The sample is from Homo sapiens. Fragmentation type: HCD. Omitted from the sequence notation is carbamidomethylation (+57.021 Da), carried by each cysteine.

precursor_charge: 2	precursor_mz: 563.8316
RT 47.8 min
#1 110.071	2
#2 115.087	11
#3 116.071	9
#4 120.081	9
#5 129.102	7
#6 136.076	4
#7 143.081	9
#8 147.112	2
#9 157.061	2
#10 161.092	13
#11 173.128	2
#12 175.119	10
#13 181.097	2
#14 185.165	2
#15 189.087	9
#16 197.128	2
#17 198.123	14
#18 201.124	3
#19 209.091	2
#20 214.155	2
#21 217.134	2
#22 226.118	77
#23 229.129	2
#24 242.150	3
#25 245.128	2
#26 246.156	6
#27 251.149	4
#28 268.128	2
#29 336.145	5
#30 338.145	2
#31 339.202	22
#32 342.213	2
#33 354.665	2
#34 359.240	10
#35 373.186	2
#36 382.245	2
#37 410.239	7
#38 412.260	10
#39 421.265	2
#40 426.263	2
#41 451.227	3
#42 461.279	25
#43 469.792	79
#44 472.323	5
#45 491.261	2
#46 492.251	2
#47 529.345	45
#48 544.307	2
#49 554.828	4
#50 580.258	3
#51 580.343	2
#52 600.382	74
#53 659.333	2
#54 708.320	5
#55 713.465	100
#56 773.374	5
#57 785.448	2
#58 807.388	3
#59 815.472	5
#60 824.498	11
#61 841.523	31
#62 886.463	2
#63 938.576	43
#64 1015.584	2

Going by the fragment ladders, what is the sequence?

The precursor at m/z 563.8316 with charge 2+ has a neutral mass of 1125.649 Da.

y series, reading in from the C-terminus, initial value water plus a proton (19.018):
y1 175.119: +156.101 = R
y2 246.156: +71.037 = A
y3 359.240: +113.084 = L/I
y4 472.323: +113.083 = L/I
y5 529.345: +57.022 = G
y6 600.382: +71.037 = A
y7 713.465: +113.083 = L/I
y8 841.523: +128.058 = Q
y9 938.576: +97.053 = P
Interval from the last y ion to the full peptide (MH+): 188.08 = a gap that may be G + M, or S + T (this step gives no order)

These singly charged ions give only part of the sequence: <gap 188.08>PQLAGLLAR. Any L could be I.

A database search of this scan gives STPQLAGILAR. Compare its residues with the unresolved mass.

Gap 188.08 -> ST (188.080)
Its calculated mass is 1125.651 Da, and the precursor gives 1125.649.

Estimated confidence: high
Annotated peaks:
a2	161.092
y1	175.119
b2	189.087
internal PQ-CO	198.123
internal QL-CO	214.155
internal PQ	226.118
y2-NH3	229.129
internal QL	242.150
y2	246.156
b3-H2O	268.128
internal PQL	339.202
y3-NH3	342.213
y3	359.240
internal PQLA	410.239
y8^2	421.265
y9-NH3^2	461.279
y9^2	469.792
y4	472.323
y5	529.345
p-H2O^2	554.828
internal PQLAGI	580.343
y6	600.382
y7	713.465
y8-NH3	824.498
y8	841.523
y9	938.576